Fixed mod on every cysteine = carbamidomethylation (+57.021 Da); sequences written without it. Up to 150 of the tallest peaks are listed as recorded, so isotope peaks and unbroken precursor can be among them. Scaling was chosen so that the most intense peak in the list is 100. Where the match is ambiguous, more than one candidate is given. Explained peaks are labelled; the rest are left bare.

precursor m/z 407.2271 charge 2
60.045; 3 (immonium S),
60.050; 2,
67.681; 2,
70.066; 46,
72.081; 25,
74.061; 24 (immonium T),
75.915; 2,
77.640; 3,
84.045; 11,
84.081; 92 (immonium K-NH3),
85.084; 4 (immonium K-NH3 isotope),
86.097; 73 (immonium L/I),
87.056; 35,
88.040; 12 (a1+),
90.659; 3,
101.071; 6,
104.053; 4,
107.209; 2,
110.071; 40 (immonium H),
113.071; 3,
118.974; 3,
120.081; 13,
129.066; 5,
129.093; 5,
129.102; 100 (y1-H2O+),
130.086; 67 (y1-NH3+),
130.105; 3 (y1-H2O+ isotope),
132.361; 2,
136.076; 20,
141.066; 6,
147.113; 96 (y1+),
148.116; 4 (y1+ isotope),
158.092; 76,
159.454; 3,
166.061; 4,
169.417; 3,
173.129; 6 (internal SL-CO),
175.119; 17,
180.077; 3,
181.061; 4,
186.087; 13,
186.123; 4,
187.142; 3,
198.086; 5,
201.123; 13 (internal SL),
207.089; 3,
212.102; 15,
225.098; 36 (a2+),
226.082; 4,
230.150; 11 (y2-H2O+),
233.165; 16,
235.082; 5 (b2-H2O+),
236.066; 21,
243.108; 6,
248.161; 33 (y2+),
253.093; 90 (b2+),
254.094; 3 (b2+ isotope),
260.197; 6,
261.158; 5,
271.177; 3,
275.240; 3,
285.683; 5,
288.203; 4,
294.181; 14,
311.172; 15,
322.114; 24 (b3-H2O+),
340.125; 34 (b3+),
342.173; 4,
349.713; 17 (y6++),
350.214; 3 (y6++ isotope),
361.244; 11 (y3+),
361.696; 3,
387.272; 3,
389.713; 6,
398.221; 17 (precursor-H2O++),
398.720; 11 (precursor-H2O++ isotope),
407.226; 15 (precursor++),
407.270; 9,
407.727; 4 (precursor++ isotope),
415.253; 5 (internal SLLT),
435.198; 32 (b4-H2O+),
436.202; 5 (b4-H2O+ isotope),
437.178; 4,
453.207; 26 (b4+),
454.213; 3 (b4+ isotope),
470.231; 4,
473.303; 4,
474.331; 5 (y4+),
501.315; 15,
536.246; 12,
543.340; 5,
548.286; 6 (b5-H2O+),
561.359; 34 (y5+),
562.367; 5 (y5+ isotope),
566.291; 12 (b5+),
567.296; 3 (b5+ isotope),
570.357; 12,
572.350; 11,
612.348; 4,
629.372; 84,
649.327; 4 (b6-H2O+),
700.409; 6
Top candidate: DHSLLTK (near certain)
Modifications: none
Molecular formula: C35H60N10O12
Calculated mass: 812.4392 Da
Precursor error: +0.5 ppm
Explained intensity: 61%
Bond coverage: 6 of 6
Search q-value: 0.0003
Observed mass: 812.440 Da
Residues the ladder does not order: none

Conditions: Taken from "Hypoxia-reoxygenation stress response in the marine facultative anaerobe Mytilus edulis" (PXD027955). Organism: Mytilus edulis. Recorded for this sample: material: digestive gland mitochondria; extract: phosphoprotein enrichment; treatment: hypoxia-reoxygenation (10 min anoxia, 15 min reoxygenation). The proteins underwent trypsin digestion. Source instrument: Q Exactive.